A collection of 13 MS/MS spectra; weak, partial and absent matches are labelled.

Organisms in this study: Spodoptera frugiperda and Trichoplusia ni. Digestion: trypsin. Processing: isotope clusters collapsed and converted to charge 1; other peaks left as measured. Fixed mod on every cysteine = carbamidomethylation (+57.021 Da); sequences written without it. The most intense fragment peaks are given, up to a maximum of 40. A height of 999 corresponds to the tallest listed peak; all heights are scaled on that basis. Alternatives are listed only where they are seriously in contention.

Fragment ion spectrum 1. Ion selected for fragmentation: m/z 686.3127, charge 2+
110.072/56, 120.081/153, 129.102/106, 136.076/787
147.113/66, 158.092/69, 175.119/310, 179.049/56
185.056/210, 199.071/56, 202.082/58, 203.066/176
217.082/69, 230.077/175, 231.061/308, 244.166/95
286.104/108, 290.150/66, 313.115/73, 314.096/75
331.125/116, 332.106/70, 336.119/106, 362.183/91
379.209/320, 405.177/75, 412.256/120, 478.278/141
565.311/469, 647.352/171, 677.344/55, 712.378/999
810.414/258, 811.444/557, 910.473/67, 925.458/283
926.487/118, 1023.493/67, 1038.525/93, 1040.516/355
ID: DDTNN(+0.98)VFSVGFR
Probability: 0.90
Runners-up: DDTN(+0.98)NVFSVGFR [0.05]
Positional isomers that this scan does not fully resolve.
PTMs: deamidation on N5
Elemental formula: C59H86N16O22
Bonds covered: 8 of 11
Neutral mass: 1370.611 Da
Residues the ladder does not order: N4-N5, G10-F11
Peak assignments for the leading candidate: 120.08 is imm F | 158.09 is y1-NH3 | 175.12 is y1 | 199.07 is internal DT-H2O | 202.08 is internal NN(+0.98)-CO | 203.07 is a2 | 217.08 is internal DT | 230.08 is internal NN(+0.98) | 231.06 is b2 | 313.12 is internal DTN-H2O | 314.10 is b3-H2O | 331.13 is internal DTN | 332.11 is b3 | 362.18 is y3-NH3 | 379.21 is y3 | 478.28 is y4 | 565.31 is y5 | 712.38 is y6 | 811.44 is y7 | 1023.49 is y9-NH3 | 1040.52 is y9

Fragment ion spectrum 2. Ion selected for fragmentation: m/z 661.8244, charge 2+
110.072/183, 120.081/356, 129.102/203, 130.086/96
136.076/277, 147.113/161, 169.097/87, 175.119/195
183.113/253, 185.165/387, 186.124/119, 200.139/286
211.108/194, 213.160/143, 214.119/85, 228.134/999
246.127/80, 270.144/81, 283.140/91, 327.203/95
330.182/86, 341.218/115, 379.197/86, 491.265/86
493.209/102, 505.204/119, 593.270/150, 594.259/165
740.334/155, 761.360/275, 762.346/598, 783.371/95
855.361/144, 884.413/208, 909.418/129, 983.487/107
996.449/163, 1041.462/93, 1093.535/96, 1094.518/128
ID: LNVSFPATGCQ(+0.98)K
Probability: 0.98
Runners-up: none
PTMs: deamidation on Q11
Elemental formula: C57H91N15O19S
Bonds covered: 7 of 11
Neutral mass: 1321.634 Da
Residues the ladder does not order: L1-N2, P6-A7, G9-Q11
Peak assignments: 120.08 is imm F | 129.10 is y1-H2O | 130.09 is y1-NH3 | 147.11 is y1 | 169.10 is internal PA | 186.12 is internal NV-CO | 200.14 is a2 | 211.11 is b2-NH3 | 214.12 is internal NV | 228.13 is b2 | 270.14 is internal PAT | 327.20 is b3 | 493.21 is y4 | 594.26 is y5 | 762.35 is y7 | 909.42 is y8 | 996.45 is y9

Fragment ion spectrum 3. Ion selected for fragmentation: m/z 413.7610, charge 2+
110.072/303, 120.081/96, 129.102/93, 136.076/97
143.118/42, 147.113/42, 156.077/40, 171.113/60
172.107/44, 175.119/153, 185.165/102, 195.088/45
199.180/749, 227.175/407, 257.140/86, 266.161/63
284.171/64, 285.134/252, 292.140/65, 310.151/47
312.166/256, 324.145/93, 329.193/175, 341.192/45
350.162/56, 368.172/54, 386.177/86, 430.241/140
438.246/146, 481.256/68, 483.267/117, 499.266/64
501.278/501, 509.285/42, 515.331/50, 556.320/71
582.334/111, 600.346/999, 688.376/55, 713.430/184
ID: ILVATPGR
Probability: 0.75
Runners-up: LLVATPGR [0.25]
The sequence fits with Ile and with Leu.
Neutral mass: 825.507 Da
Peak assignments for the leading candidate: 143.12 is internal VA-CO | 171.11 is internal VA | 175.12 is y1 | 199.18 is a2 | 227.18 is b2 | 312.17 is y3-NH3 | 329.19 is y3 | 430.24 is y4 | 483.27 is y5-H2O | 501.28 is y5 | 582.33 is y6-H2O | 600.35 is y6 | 713.43 is y7

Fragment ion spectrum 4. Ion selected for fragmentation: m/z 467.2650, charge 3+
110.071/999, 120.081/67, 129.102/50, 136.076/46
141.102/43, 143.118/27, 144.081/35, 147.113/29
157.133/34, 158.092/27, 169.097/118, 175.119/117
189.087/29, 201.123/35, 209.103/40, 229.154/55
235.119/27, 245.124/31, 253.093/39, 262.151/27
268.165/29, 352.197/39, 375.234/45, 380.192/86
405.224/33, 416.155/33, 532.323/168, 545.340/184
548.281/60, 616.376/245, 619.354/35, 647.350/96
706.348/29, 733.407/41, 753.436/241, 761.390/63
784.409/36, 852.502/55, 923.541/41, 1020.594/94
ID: (+27.99)-TLHPAVHAGILSR
Probability: 0.85
Runners-up: something else [0.15]
PTMs: formylation on the N-terminus
Elemental formula: C62H102N20O17
Bonds covered: 9 of 12
Neutral mass: 1398.773 Da
Residues the ladder does not order: T1-H3, G9-I10
Peak assignments: 110.07 is imm H | 141.10 is internal PA-CO | 158.09 is y1-NH3 | 169.10 is internal PA | 175.12 is y1 | 201.12 is internal LS | 209.10 is internal HA | 235.12 is internal HP | 245.12 is y2-NH3 | 262.15 is y2 | 268.17 is internal PAV | 352.20 is a3 | 375.23 is y3 | 380.19 is b3 | 405.22 is internal HPAV | 545.34 is y5 | 548.28 is b5 | 616.38 is y6 | 619.35 is a6 | 647.35 is b6 | 753.44 is y7 | 784.41 is b7 | 852.50 is y8 | 923.54 is y9 | 1020.59 is y10

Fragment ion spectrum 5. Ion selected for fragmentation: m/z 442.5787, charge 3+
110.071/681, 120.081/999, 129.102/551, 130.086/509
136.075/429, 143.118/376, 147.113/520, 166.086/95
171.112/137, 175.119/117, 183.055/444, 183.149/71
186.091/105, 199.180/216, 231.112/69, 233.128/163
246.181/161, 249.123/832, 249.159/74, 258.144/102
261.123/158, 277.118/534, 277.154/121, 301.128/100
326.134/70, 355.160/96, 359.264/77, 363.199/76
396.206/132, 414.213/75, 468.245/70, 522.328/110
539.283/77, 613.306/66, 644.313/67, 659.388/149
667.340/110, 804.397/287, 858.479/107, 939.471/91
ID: GISD(-18.01)LAQHYLVK
Probability: 0.85
Runners-up: something else [0.15]
PTMs: dehydration on D4
Elemental formula: C61H96N16O17
Bonds covered: 10 of 11
Neutral mass: 1324.714 Da
Residues the ladder does not order: G1-I2
Peak assignments: 110.07 is imm H | 129.10 is y1-H2O | 130.09 is y1-NH3 | 136.08 is imm Y | 143.12 is a2 | 147.11 is y1 | 171.11 is b2 | 246.18 is y2 | 249.16 is internal YL-CO | 258.14 is b3 | 277.15 is internal YL | 301.13 is internal HY | 355.16 is b4 | 359.26 is y3 | 414.21 is internal HYL | 468.25 is b5 | 522.33 is y4 | 539.28 is b6 | 659.39 is y5 | 667.34 is b7 | 804.40 is b8 | 858.48 is y7

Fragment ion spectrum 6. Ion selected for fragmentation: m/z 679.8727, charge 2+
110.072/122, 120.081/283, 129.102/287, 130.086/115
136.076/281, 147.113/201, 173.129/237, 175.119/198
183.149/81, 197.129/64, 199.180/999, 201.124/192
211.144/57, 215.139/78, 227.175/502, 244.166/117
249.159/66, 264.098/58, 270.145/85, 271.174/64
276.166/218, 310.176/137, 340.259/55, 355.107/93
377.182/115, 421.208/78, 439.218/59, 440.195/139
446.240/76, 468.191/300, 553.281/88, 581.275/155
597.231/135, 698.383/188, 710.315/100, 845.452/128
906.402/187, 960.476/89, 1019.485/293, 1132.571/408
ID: IILLD(-18.01)CPLEYK
Probability: 0.85
Runners-up: something else [0.15]
PTMs: dehydration on D5
Elemental formula: C64H103N13O17S
Bonds covered: 6 of 10
Neutral mass: 1357.731 Da
Residues the ladder does not order: D5-L8
Peak assignments: 129.10 is y1-H2O | 130.09 is y1-NH3 | 136.08 is imm Y | 147.11 is y1 | 183.15 is internal PL-CO | 199.18 is a2 | 211.14 is internal PL | 227.18 is b2 | 310.18 is y2 | 340.26 is b3 | 355.11 is internal D(-18.01)CP | 421.21 is y3-H2O | 439.22 is y3 | 468.19 is internal LD(-18.01)CP | 906.40 is y7 | 1019.49 is y8 | 1132.57 is y9

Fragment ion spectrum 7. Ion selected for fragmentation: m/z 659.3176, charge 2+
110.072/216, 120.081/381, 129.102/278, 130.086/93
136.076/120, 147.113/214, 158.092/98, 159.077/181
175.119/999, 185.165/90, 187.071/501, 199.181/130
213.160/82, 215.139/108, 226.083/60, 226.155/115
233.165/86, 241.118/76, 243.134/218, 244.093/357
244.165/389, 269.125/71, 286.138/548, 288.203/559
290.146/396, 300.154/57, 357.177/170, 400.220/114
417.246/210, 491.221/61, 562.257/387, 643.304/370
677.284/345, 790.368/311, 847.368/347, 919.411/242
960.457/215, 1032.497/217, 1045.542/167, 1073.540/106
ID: DAVLELN(+0.98)ASNDR
Probability: 0.98
Runners-up: none
PTMs: deamidation on N7
Elemental formula: C53H88N16O23
Bonds covered: 9 of 11
Neutral mass: 1316.621 Da
Residues the ladder does not order: D1-A2, S9-N10
Peak assignments: 158.09 is y1-NH3 | 159.08 is a2 | 175.12 is y1 | 185.17 is internal VL-CO | 187.07 is b2 | 213.16 is internal VL | 215.14 is internal LE-CO | 243.13 is internal LE | 286.14 is b3 | 290.15 is y2 | 300.15 is internal LN(+0.98)A | 491.22 is y4 | 562.26 is y5 | 677.28 is y6 | 790.37 is y7 | 919.41 is y8 | 1032.50 is y9

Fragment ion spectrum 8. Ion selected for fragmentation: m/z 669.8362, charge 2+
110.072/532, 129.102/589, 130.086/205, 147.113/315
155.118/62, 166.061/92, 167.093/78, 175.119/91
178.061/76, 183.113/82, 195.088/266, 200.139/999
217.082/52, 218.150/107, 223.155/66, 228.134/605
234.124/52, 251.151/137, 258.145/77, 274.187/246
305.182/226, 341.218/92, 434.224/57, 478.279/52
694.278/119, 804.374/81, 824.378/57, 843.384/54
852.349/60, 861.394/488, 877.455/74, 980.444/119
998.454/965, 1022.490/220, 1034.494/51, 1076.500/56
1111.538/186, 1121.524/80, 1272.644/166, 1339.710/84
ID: NIIHGSD(-18.01)SVESAK
Probability: 0.75
Runners-up: NIIHGSDS(-18.01)VESAK [0.05]; NIIHGS(-18.01)DSVESAK [0.05]; something else [0.15]
Positional isomers that this scan does not fully resolve.
Neutral mass: 1337.658 Da
Peak assignments for the leading candidate: 110.07 is imm H | 129.10 is y1-H2O | 130.09 is y1-NH3 | 147.11 is y1 | 167.09 is internal HG-CO | 195.09 is internal HG | 200.14 is a2 | 217.08 is internal ES | 218.15 is y2 | 223.16 is internal IH-CO | 228.13 is b2 | 251.15 is internal IH | 305.18 is y3 | 341.22 is b3 | 434.22 is y4 | 478.28 is b4 | 804.37 is y8 | 843.38 is y9-H2O | 861.39 is y9 | 980.44 is y10-H2O | 998.45 is y10 | 1034.49 is b10 | 1111.54 is y11 | 1121.52 is b11

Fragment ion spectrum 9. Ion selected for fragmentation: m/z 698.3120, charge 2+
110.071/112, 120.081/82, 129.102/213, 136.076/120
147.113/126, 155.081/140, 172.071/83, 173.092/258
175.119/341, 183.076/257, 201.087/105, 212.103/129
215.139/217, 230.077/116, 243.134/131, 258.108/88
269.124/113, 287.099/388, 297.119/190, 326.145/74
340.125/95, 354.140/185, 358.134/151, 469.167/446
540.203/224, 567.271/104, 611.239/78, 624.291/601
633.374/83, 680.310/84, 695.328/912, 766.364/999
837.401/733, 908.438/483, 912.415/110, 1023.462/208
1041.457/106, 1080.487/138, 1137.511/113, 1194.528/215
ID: EAGGGDAAAAGGGFMR with an M+1 precursor
Probability: 0.99
Runners-up: none
PTMs: none
Elemental formula: C56H87N19O21S
Bonds covered: 11 of 15
Neutral mass: 1394.609 Da (M+1 peak)
Residues the ladder does not order: E1-A2, G12-M15
Peak assignments: 120.08 is imm F | 172.07 is internal GGG | 173.09 is a2 | 175.12 is y1 | 183.08 is b2-H2O | 201.09 is b2 | 230.08 is internal GGD | 258.11 is b3 | 287.10 is internal GGGD | 297.12 is b4-H2O | 354.14 is b5-H2O | 469.17 is b6-H2O | 540.20 is b7-H2O | 567.27 is y5 | 611.24 is b8-H2O | 624.29 is y6 | 695.33 is y7 | 766.36 is y8 | 837.40 is y9 | 908.44 is y10 | 1023.46 is y11 | 1080.49 is y12 | 1137.51 is y13 | 1194.53 is y14

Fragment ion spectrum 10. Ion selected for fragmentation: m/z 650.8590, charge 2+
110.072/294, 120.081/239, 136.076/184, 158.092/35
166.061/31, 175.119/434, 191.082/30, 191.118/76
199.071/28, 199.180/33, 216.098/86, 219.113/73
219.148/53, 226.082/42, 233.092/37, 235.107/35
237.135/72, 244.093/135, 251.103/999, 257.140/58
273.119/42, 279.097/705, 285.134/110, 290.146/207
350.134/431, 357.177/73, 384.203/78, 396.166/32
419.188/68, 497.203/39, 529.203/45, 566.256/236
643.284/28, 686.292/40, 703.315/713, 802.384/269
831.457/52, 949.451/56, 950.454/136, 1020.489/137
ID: no peptide assigned
Neutral mass: 1299.703 Da

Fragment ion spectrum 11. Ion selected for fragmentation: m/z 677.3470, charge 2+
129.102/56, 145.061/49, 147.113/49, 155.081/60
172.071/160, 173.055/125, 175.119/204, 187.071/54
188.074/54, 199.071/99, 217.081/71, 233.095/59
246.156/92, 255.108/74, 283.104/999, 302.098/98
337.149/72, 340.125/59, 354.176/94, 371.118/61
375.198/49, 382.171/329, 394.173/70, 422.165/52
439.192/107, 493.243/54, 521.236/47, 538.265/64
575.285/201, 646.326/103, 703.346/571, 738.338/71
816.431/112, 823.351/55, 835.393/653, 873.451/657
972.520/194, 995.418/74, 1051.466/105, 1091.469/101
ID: D(-18.01)GQVVGIGAGQQSR
Probability: 0.65
Runners-up: something else [0.35]
Neutral mass: 1352.679 Da
Peak assignments: 175.12 is y1 | 255.11 is a3 | 283.10 is b3 | 354.18 is a4 | 382.17 is b4 | 521.24 is b6-NH3 | 538.27 is b6 | 575.29 is y5 | 646.33 is y6 | 703.35 is y7 | 816.43 is y8 | 873.45 is y9 | 972.52 is y10

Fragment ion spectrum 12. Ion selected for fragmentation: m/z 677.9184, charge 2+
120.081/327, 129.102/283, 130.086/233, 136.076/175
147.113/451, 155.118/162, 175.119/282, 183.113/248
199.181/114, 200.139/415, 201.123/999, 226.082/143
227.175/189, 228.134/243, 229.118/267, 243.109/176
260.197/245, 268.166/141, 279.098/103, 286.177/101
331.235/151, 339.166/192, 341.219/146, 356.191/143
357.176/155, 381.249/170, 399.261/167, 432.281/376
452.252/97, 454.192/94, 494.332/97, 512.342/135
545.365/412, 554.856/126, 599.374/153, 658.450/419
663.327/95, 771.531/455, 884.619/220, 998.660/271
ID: N(+0.98)LQNLLILTAIK
Probability: 0.95
Runners-up: none
PTMs: deamidation on N1
Elemental formula: C62H111N15O18
Bonds covered: 10 of 11
Neutral mass: 1353.822 Da
Residues the ladder does not order: N1-L2
Peak assignments: 129.10 is y1-H2O | 130.09 is y1-NH3 | 147.11 is y1 | 199.18 is internal LL-CO | 200.14 is internal NL-CO | 201.12 is a2 | 227.18 is internal LL | 228.13 is internal NL | 229.12 is b2 | 243.11 is internal QN | 260.20 is y2 | 268.17 is internal LTA-H2O | 286.18 is internal LTA | 331.24 is y3 | 339.17 is b3-H2O | 341.22 is internal NLL | 356.19 is internal LQN | 357.18 is b3 | 399.26 is internal ILTA | 432.28 is y4 | 454.19 is b4-NH3 | 545.37 is y5 | 554.86 is y10-H2O^2 | 658.45 is y6 | 771.53 is y7 | 884.62 is y8 | 998.66 is y9

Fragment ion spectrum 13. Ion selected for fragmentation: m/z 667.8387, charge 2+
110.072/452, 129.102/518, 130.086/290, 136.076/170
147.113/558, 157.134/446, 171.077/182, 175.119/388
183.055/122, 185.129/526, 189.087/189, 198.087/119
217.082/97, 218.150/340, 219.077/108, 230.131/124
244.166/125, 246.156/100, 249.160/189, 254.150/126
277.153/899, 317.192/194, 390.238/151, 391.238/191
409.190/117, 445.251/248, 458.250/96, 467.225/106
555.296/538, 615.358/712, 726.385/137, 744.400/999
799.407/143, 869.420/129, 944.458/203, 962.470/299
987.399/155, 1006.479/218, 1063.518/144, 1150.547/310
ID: LASTW(+31.99)EGIQAAR
Probability: 0.90
Runners-up: none
PTMs: dioxidation on W5
Elemental formula: C57H91N17O20
Bonds covered: 9 of 11
Neutral mass: 1333.663 Da
Residues the ladder does not order: L1-A2, G7-I8
Peak assignments: 157.13 is a2 | 171.08 is internal ST-H2O | 175.12 is y1 | 185.13 is b2 | 189.09 is internal ST | 244.17 is a3 | 246.16 is y2 | 254.15 is b3-H2O | 317.19 is y3 | 445.25 is y4 | 615.36 is y6 | 726.39 is y7-H2O | 744.40 is y7 | 944.46 is y8-H2O | 962.47 is y8 | 1063.52 is y9 | 1150.55 is y10